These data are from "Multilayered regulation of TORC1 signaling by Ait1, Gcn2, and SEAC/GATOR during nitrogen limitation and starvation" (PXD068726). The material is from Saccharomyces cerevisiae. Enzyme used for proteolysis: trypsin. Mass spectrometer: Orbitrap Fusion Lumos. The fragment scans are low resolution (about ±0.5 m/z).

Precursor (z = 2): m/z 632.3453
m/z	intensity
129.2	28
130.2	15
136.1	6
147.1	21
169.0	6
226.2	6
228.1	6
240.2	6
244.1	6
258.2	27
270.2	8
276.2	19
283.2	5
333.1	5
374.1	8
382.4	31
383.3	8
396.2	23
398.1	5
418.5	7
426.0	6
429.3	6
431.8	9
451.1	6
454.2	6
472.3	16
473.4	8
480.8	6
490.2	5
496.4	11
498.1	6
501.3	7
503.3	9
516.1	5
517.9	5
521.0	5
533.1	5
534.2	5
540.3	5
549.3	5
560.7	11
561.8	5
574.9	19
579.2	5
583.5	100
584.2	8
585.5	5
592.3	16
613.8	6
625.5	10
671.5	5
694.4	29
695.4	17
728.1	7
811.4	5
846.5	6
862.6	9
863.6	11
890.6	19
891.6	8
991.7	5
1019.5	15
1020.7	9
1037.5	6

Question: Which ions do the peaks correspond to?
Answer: 129.2 is a1 or y1-H2O, 147.1 is y1, 258.2 is y2-H2O, 270.2 is b2, 276.2 is y2, 383.3 is b3, 396.2 is b7-H3PO4++, 472.3 is y4, 496.4 is b4, 583.5 is precursor-H3PO4++, 625.5 is b5, 694.4 is b6-H3PO4, 695.4 is b6-H3PO4 isotope, 890.6 is b8-H3PO4, 891.6 is b8-H3PO4 isotope, 1019.5 is b9-H3PO4, 1020.7 is b9-H3PO4 isotope

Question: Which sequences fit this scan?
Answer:
  RILIES(+79.97)PVEK (very strong)

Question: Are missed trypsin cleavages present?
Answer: The number of missed sites is 1: after R1.

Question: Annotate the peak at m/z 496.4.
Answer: At m/z 496.4 the ion is b4, which denotes the first 4 residues (RILI), charge 1+.